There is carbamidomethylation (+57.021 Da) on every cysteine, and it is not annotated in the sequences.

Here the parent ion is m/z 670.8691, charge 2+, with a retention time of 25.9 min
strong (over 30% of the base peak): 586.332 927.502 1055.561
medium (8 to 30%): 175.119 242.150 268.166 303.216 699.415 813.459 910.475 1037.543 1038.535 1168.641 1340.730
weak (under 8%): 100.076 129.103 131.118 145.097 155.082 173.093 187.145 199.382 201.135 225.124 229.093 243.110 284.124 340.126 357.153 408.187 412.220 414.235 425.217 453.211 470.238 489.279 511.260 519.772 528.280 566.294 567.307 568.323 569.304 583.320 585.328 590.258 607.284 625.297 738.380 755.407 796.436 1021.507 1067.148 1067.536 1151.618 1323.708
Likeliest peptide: ATLQNNLPGEKR
Conf.: near certain
Not ruled out: none in contention
Elemental formula: C56H97N19O19 | Calculated mass: 1339.7208 Da | Mass error: +2.1 ppm | Observed mass: 1339.724 Da | Order not shown by the fragments: A1-T2, G9-E10
Peak identities: y1 175.119, y2 303.216, y4 489.279, y5 586.332, y6 699.415, y7 813.459, y8 927.502, y9 1055.561, y10 1168.641, b2 173.093, b4 414.235, b5 528.280, b7 755.407, y5-H2O 568.323, y5-NH3 569.304, y7-NH3 796.436, y8-NH3 910.475, y9-H2O 1037.543, y9-NH3++ 519.772, y10-NH3 1151.618, b2-H2O 155.082, b3-H2O 268.166, b6-NH3 625.297, b7-NH3 738.380, a2 145.097, parent 1340.730, int. NN 229.093, int. LQ 242.150, int. QN 243.110, int. PGE 284.124, int. QNN 357.153, int. PGEK 412.220, int. LQNN 470.238

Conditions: The sample: organism: Treponema phagedenis; material: cell pellet. Protease used: trypsin. Instrument | Q Exactive.